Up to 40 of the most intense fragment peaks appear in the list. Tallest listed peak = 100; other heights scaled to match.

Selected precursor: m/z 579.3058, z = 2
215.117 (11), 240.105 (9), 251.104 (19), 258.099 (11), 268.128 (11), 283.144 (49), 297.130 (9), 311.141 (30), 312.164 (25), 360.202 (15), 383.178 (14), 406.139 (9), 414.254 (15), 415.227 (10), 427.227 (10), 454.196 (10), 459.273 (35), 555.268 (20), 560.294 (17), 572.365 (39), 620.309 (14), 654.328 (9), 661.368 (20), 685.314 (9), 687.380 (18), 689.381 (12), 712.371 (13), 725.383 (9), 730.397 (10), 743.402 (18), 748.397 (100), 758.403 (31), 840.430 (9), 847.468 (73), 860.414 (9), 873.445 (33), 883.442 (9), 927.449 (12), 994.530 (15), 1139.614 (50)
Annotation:
y3 360.202
y4 459.273
y6 661.368
y7 748.397
y8 847.468
y9 994.530
b2 311.141
y7-H2O 730.397
y8-H2O(2+) 415.227
a2 283.144
Matches:
#1 YFVSTTVGQR, probability 0.99
Molecular formula: C52H80N14O16
Theoretical neutral mass: 1156.5877 Da
Intensity explained: 42%
Residues whose order the peaks leave open: G8-R10

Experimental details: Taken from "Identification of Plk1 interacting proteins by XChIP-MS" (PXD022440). This one is from Xenopus laevis. Conditions of this sample: material: chromatin immunoprecipitate from sperm nuclei replicated in egg extract; extract: formaldehyde cross-linked chromatin immunoprecipitation, in-gel tryptic digest. Proteins were cut into peptides with trypsin. The data come from TripleTOF 4600.